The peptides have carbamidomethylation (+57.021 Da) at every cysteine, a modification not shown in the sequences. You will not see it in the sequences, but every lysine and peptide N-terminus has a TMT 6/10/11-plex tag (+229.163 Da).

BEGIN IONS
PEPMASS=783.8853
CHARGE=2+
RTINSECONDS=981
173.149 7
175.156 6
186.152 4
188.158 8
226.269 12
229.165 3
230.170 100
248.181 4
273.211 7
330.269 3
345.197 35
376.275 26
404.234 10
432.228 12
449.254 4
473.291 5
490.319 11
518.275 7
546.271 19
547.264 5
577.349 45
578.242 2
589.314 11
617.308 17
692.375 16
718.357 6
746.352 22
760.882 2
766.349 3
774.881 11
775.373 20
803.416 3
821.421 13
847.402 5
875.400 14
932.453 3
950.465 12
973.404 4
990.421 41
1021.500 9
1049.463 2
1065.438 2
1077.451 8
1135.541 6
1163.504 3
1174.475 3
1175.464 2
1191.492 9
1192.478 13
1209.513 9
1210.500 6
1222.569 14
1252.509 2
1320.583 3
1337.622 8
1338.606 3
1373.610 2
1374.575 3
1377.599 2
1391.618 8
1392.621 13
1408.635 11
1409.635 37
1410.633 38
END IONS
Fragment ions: tag ion at 230.170; y3 at 577.349; b7 at 990.421; b1 at 345.197; y1 at 376.275; b5 at 746.352; p-NH3(2+) at 775.373; b3 at 546.271; b4 at 617.308; y4 at 692.375; y9 at 1222.569; b6 at 875.400; y5 at 821.421; b2 at 432.228; y6 at 950.465; a4 at 589.314; p-H2O(2+) at 774.881; y2 at 490.319; a2 at 404.234; b9 at 1191.492; y7 at 1021.500; b8 at 1077.451; a3 at 518.275; a5 at 718.357; y8 at 1135.541; a6 at 847.402; y2-NH3 at 473.291; a9 at 1163.504; y5-H2O at 803.416; y6-H2O at 932.453; b9-NH3 at 1174.475; a8 at 1049.463
Likeliest peptide: DSNAEEDSNK 99%
Modifications: only the fixed ones | Calculated monoisotopic mass: 1565.7575 Da | Precursor error: -0.9 ppm | Explained intensity: 68% | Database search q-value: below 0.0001 | Precursor neutral mass: 1565.756 Da | Order not fixed by the main ion series: none

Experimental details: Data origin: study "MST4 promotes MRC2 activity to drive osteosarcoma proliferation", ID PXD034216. Taxonomy: Homo sapiens. Proteolysis: trypsin. For these measurements the instrument was Orbitrap Fusion and fragmentation was done by HCD.